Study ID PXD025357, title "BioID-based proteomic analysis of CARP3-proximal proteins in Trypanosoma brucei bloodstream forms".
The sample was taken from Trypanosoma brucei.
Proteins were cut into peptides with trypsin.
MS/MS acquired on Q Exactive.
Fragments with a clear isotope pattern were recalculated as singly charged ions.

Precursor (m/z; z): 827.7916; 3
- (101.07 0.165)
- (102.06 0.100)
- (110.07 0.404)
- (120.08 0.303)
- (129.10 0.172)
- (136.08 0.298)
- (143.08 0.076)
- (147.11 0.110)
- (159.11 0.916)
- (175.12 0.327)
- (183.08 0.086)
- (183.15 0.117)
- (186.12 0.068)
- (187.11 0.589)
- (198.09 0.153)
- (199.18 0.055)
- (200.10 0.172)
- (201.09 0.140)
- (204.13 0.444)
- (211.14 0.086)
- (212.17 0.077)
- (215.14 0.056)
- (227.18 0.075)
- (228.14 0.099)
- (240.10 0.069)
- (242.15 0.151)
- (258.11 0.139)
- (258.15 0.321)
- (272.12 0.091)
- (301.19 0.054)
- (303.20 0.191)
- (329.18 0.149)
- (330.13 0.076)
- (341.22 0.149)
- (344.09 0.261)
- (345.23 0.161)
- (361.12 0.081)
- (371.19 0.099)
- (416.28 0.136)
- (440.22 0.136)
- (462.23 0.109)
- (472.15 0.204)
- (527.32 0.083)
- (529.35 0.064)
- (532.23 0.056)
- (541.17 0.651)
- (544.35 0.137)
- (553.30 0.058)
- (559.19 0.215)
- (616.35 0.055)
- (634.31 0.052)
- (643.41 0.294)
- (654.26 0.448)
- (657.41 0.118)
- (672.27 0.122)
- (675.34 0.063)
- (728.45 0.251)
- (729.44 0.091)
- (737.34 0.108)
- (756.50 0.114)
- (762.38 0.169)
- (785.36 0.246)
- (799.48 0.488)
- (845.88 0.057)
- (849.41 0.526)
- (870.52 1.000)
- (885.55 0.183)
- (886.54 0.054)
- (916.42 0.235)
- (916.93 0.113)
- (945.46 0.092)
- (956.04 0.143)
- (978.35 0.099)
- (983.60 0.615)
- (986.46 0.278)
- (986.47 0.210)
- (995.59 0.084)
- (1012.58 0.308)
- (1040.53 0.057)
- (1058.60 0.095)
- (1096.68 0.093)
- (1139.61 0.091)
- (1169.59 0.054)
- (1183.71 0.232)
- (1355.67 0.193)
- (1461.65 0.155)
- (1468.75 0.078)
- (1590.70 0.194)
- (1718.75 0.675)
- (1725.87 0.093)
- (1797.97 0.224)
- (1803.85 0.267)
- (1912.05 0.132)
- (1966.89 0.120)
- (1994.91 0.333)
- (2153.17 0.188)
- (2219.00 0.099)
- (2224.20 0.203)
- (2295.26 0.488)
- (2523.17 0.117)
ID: SVAAEILQREEELQEIVQLVGK
Probability correct: 99%
Alternatives: none
Formula: C108H185N29O37; Precursor mass error: +1.8 ppm; Share of listed intensity explained: 35%; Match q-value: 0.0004; From protein: H(+)-transporting two-sector ATPase (Tb04.5E12.370, Q580D6); Taxon: Trypanosoma brucei; Precursor neutral mass: 2480.353 Da
Fragment annotation: y1 (147.11), y2 (204.13), y3 (303.20), y4 (416.28), y5 (544.35), y6 (643.41), y7 (756.50), y8 (885.55), y15 (1797.97), y16²⁺ (956.04), y17²⁺ (1012.58), y18 (2153.17), y19 (2224.20), y20 (2295.26), b2 (187.11), b3 (258.15), b4 (329.18), b12 (1355.67), b13 (1468.75), b15 (1725.87), b20²⁺ (1139.61), y1-H2O (129.10), y2-H2O (186.12), y5-NH3 (527.32), y9-H2O (995.59), b5-H2O (440.22), b6-H2O (553.30), a2 (159.11), a4 (301.19), int(VAA) (242.15), int(AAE) (272.12), int(IVQ) (341.22), int(ELQ) (371.19), immonium Q (101.07), immonium E (102.06)